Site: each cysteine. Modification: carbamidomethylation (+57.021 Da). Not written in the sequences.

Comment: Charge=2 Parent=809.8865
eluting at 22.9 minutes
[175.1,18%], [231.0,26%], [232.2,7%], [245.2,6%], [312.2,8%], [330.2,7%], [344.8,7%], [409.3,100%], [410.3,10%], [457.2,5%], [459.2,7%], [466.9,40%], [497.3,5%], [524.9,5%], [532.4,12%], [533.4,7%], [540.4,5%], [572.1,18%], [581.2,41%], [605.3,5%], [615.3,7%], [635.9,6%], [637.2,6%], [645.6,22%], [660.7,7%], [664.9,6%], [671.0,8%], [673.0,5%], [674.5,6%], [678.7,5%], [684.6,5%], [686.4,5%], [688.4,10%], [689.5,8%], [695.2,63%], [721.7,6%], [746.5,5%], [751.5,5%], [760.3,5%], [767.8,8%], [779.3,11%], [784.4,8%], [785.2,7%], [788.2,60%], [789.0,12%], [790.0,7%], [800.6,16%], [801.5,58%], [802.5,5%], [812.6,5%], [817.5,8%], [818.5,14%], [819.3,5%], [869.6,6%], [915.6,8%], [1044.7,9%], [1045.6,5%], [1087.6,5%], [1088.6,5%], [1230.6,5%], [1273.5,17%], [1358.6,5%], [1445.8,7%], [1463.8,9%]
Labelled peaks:
175.1  y1 +R
532.4  y5
688.4  y6 +R
817.5  y7 +E
409.3  y7 2+
466.9  y8 2+ +D
581.2  y10 2+ +VE
645.6  y11 2+ +E
695.2  y12 2+ +V
231.0  b2 +TE
330.2  b3 +V
459.2  b4 +E
1087.6  b9
245.2  y2-NH3
457.2  y4-H2O
312.2  b3-H2O
540.4  b5-H2O
784.4  b7-H2O
1230.6  a11
Best hit: TEVEVEDERGNVSR
Confidence: 0.99
Calculated mass: 1617.7594 Da | Matched intensity: 48% | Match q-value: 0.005 | Observed mass: 1617.758 Da | Residues the ladder does not order: T1-E2, V5-E6, G10-S13

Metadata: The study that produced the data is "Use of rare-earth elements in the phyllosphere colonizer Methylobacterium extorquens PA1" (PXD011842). The origin of the sample is Methylorubrum extorquens PA1. The sample: strain: PA1; material: bacterial cells; setting: in planta (Arabidopsis thaliana phyllosphere). The sample was digested using trypsin. The peptide ions were fragmented by HCD; the mass spectrometer was Orbitrap Fusion. Fragment tolerance: 0.5 m/z.